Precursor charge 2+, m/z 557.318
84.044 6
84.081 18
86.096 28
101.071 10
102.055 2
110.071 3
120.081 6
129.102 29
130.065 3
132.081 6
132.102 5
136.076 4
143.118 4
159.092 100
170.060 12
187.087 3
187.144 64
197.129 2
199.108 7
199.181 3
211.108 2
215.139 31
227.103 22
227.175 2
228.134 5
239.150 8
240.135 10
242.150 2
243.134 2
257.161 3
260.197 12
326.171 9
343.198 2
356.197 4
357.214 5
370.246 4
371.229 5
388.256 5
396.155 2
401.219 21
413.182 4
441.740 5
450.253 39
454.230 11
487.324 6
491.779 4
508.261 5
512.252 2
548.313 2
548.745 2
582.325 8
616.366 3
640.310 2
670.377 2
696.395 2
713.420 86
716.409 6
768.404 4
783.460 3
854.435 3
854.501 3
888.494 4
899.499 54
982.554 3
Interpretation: TLWPEVQKL
Certainty: 99%
Competing matches: none in contention
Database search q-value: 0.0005; Organism: Homo sapiens; Precursor neutral mass: 1112.621 Da
Assignments:
m/z 84.044: imm E-H2O
m/z 84.081: imm K-NH3
m/z 86.096: imm L/I
m/z 101.071: imm Q
m/z 102.055: imm E
m/z 132.102: y1
m/z 159.092: imm W
m/z 187.144: a2
m/z 197.129: b2-H2O
m/z 199.108: PE-CO internal
m/z 215.139: b2
m/z 227.103: PE internal
m/z 228.134: VQ internal
m/z 257.161: QK internal
m/z 260.197: y2
m/z 326.171: PEV internal
m/z 357.214: y6++
m/z 370.246: y3-H2O
m/z 371.229: y3-NH3
m/z 388.256: y3
m/z 401.219: b3
m/z 413.182: WPE internal
m/z 441.740: y7-NH3++
m/z 450.253: y7++
m/z 454.230: PEVQ internal
m/z 487.324: y4
m/z 512.252: WPEV internal
m/z 548.313: precursor-H2O++
m/z 582.325: PEVQK internal
m/z 616.366: y5
m/z 696.395: y6-NH3
m/z 713.420: y6
m/z 854.435: b7
m/z 899.499: y7

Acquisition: The biological material was derived from Homo sapiens. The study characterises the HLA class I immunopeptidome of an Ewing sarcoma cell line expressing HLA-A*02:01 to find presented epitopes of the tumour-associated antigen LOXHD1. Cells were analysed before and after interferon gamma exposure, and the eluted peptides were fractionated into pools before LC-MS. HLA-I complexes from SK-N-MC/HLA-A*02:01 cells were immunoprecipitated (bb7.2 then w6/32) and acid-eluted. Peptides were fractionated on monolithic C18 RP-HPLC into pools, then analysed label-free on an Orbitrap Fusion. Sample conditions: run type: fraction series; strain: SK-N-MC expressing HLA-A*02:01; material: cells; health: Ewing sarcoma; treatment: interferon gamma; dose: 100 IU/mL; time: 24 h; extract: HLA class I peptides (bb7.2 immunoprecipitation); fraction: 6. Prep note: protease digestion skipped. Fragmentation: HCD; instrument: Orbitrap Fusion.